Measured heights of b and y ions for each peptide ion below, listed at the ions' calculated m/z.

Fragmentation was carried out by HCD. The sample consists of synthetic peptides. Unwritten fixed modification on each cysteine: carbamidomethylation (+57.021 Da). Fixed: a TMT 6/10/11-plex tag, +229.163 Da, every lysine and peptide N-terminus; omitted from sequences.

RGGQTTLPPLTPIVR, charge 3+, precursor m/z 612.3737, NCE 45
```
m/z 175.119 (58) <y1>;
m/z 193.639 (3) <b1²⁺>;
m/z 222.150 (1) <b2²⁺>;
m/z 242.666 (5) <y4²⁺>;
m/z 250.661 (6) <b3²⁺>;
m/z 274.187 (10) <y2>;
m/z 293.190 (1) <y5²⁺>;
m/z 314.690 (13) <b4²⁺>;
m/z 365.214 (37) <b5²⁺>;
m/z 386.271 (12) <b1>;
m/z 387.271 (6) <y3>;
m/z 415.738 (37) <b6²⁺>;
m/z 446.784 (6) <y8²⁺>;
m/z 472.280 (22) <b7²⁺>;
m/z 484.324 (59) <y4>;
m/z 500.314 (20) <b3>;
m/z 520.806 (8) <b8²⁺>;
m/z 585.372 (37) <y5>;
m/z 625.875 (2) <b10²⁺>;
m/z 628.373 (9) <b4>;
m/z 698.456 (32) <y6>;
m/z 729.421 (13) <b5>;
m/z 795.509 (100) <y7>;
m/z 830.468 (28) <b6>;
m/z 892.561 (62) <y8>;
m/z 943.552 (10) <b7>;
m/z 1005.646 (3) <y9>;
m/z 1106.693 (1) <y10>
```

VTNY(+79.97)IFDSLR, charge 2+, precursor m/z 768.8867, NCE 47
```
m/z 175.119 (100) <y1>;
m/z 288.203 (13) <y2>;
m/z 329.239 (54) <b1>;
m/z 375.235 (97) <y3>;
m/z 430.286 (27) <b2>;
m/z 490.262 (9) <y4>;
m/z 544.329 (57) <b3>;
m/z 637.330 (5) <y5>;
m/z 750.414 (4) <y6>;
m/z 787.359 (27) <b4>;
m/z 900.443 (4) <b5>;
m/z 1107.487 (1) <y8>;
m/z 1162.538 (2) <b7>;
m/z 1208.535 (1) <y9>
```

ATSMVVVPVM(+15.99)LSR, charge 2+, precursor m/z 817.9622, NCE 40
```
m/z 175.119 (38) <y1>;
m/z 262.151 (8) <y2>;
m/z 301.207 (51) <b1>;
m/z 375.235 (15) <y3>;
m/z 402.255 (26) <b2>;
m/z 489.287 (40) <b3>;
m/z 617.338 (2) <y11²⁺>;
m/z 620.328 (72) <b4>;
m/z 621.339 (9) <y5>;
m/z 718.392 (7) <y6>;
m/z 719.396 (100) <b5>;
m/z 817.460 (8) <y7>;
m/z 818.464 (100) <b6>;
m/z 916.528 (3) <y8>;
m/z 917.533 (50) <b7>;
m/z 1113.654 (2) <b9>
```

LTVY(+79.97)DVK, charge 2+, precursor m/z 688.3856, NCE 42
```
m/z 343.254 (76) <b1>;
m/z 376.276 (79) <y1>;
m/z 444.302 (56) <b2>;
m/z 475.344 (100) <y2>;
m/z 543.370 (29) <b3>;
m/z 590.371 (23) <y3>;
m/z 786.400 (7) <b4>;
m/z 833.401 (19) <y4>;
m/z 901.427 (36) <b5>;
m/z 932.469 (8) <y5>;
m/z 1000.495 (8) <b6>;
m/z 1033.517 (14) <y6>
```

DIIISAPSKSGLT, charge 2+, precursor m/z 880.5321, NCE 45
```
m/z 345.197 (100) <b1>;
m/z 458.281 (57) <b2>;
m/z 571.365 (34) <b3>;
m/z 684.449 (10) <b4>;
m/z 734.461 (2) <y5>;
m/z 771.481 (12) <b5>;
m/z 821.493 (1) <y6>;
m/z 842.518 (3) <b6>;
m/z 918.546 (7) <y7>;
m/z 989.583 (1) <y8>;
m/z 1076.615 (1) <y9>
```

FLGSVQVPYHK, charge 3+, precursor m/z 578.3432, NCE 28
```
m/z 257.171 (34) <y2²⁺>;
m/z 338.703 (8) <y3²⁺>;
m/z 376.276 (26) <y1>;
m/z 377.239 (4) <b1>;
m/z 387.229 (100) <y4²⁺>;
m/z 436.763 (13) <y5²⁺>;
m/z 490.323 (4) <b2>;
m/z 513.335 (34) <y2>;
m/z 547.344 (5) <b3>;
m/z 622.353 (2) <y9²⁺>;
m/z 634.376 (31) <b4>;
m/z 676.398 (14) <y3>;
m/z 678.896 (1) <y10²⁺>;
m/z 679.377 (3) <b10²⁺>;
m/z 733.445 (28) <b5>;
m/z 773.451 (92) <y4>;
m/z 861.503 (62) <b6>;
m/z 872.519 (5) <y5>;
m/z 960.572 (35) <b7>;
m/z 1220.688 (1) <b9>
```

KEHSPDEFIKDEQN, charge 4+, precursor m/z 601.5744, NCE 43
```
m/z 133.061 (37) <y1>;
m/z 261.119 (6) <y2>;
m/z 285.181 (4) <b3³⁺>;
m/z 294.218 (3) <b1²⁺>;
m/z 314.192 (5) <b4³⁺>;
m/z 346.543 (2) <b5³⁺>;
m/z 358.739 (35) <b2²⁺>;
m/z 384.885 (21) <b6³⁺>;
m/z 427.268 (67) <b3²⁺>;
m/z 427.900 (10) <b7³⁺>;
m/z 470.784 (72) <b4²⁺>;
m/z 476.922 (1) <b8³⁺>;
m/z 519.311 (3) <b5²⁺>;
m/z 576.824 (100) <b6²⁺>;
m/z 587.428 (7) <b1>;
m/z 633.703 (6) <b10³⁺>;
m/z 641.346 (66) <b7²⁺>;
m/z 672.045 (14) <b11³⁺>;
m/z 714.880 (15) <b8²⁺>;
m/z 715.059 (3) <b12³⁺>;
m/z 716.471 (9) <b2>;
m/z 771.422 (4) <b9²⁺>;
m/z 853.530 (6) <b3>;
m/z 940.562 (5) <b4>;
m/z 975.531 (2) <y6>;
m/z 1281.684 (1) <b7>
```